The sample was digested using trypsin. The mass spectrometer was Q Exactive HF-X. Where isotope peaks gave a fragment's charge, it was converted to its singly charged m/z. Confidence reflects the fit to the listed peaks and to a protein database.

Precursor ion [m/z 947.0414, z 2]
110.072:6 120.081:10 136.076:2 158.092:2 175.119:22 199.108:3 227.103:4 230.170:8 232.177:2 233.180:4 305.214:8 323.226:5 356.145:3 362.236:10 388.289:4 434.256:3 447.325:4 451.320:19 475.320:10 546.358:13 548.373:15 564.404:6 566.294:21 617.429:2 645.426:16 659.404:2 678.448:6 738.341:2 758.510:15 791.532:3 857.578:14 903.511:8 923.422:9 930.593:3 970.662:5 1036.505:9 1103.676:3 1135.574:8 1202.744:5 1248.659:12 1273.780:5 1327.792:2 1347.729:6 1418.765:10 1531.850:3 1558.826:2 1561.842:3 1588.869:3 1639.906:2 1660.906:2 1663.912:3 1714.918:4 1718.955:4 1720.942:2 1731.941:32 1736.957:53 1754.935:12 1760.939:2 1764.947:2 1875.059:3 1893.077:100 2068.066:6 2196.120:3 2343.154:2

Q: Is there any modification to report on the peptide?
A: Yes, the peptide is modified: a TMTpro tag on the N-terminus.

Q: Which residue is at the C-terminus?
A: Arginine, symbol R.

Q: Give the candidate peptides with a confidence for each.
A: [+304.2071]-GIAVLVIGQGDLYDR - 0.99

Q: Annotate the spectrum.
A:
ion	m/z
y1	175.119
y4	566.294
y6	738.341
y8	923.422
y9	1036.505
y10	1135.574
y11	1248.659
y12	1347.729
y13	1418.765
y14	1531.850
b1	362.236
b2	475.320
b3	546.358
b4	645.426
b5	758.510
b6	857.578
b7	970.662
b11	1327.792
b14	1718.955
y1-NH3	158.092
a2	447.325
a4	617.429
prec	1893.077
imm Y	136.076
intact tag	305.214

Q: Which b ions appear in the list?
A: b1, b2, b3, b4, b5, b6, b7, b11 and b14.

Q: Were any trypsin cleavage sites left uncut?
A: The peptide contains none.

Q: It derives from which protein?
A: Spastin (SPAST, A0A9F2WCK7), residues 150 to 164.

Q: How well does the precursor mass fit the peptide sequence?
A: From the calculated m/z, 947.0419, an error of -0.5 ppm follows.